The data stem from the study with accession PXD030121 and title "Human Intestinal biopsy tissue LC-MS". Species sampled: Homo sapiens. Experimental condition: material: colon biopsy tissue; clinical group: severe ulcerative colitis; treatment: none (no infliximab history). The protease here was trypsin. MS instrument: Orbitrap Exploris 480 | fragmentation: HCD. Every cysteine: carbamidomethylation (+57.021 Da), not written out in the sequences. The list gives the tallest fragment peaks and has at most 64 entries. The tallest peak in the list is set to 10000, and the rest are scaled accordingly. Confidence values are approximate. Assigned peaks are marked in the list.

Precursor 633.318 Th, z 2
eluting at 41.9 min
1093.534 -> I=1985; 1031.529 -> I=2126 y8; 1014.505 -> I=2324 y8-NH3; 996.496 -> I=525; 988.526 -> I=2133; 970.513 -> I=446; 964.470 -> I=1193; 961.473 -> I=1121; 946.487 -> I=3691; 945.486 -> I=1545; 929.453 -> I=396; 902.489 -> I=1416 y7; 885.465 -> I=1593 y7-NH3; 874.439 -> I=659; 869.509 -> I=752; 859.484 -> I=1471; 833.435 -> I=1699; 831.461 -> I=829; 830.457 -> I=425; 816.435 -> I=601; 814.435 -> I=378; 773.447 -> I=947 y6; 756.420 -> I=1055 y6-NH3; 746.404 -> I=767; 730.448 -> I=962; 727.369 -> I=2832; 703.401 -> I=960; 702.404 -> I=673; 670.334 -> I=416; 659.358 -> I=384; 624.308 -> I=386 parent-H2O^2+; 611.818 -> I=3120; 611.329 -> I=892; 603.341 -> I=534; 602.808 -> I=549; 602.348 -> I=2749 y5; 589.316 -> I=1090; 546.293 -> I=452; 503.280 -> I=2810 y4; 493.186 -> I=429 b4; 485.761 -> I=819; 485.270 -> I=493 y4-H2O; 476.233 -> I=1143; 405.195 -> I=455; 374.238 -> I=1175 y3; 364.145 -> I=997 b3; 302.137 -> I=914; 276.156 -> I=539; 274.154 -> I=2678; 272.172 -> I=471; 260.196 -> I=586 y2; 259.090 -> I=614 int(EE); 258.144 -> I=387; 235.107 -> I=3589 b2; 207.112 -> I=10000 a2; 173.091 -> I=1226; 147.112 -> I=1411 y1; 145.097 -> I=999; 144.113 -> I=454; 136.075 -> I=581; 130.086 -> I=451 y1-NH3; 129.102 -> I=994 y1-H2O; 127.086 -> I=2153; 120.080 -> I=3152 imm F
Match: SFEEK(carb)VENLK
Confidence: 90%
Monoisotopic mass: 1264.6299 Da
Intensity explained: 46%
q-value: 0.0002
Source protein: Tumor protein D52 (TPD52, P55327)
Protein positions: 176-185
Neutral mass: 1264.621 Da